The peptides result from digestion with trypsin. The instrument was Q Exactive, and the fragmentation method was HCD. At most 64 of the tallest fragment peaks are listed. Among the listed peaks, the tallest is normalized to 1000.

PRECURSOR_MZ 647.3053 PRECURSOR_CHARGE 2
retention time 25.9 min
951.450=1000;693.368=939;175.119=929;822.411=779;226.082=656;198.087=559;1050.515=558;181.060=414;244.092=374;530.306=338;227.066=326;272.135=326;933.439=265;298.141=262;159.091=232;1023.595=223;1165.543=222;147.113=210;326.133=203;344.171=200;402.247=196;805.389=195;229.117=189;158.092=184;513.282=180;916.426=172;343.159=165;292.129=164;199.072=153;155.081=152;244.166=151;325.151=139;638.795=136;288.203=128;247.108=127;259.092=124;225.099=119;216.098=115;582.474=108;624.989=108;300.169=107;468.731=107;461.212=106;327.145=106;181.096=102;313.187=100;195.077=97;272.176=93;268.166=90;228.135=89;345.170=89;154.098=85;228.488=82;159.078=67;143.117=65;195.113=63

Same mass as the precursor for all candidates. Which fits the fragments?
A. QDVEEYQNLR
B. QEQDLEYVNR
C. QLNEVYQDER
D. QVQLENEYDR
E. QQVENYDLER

Option A.

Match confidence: near certain
Assignments: y1-NH3 158.092, y1 175.119, a2 216.098, b2-H2O 226.082, b2-NH3 227.066, internal NL 228.135, internal VE 229.117, b2 244.092, internal EE 259.092, y2 288.203, internal YQ 292.129, b3-H2O 325.151, b3-NH3 326.133, b3 343.159, y3 402.247, y4-NH3 513.282, y4 530.306, precursor-NH3++ 638.795, y5 693.368, y6-NH3 805.389, y6 822.411, y7-H2O 933.439, y7 951.450, y8 1050.515, y9 1165.543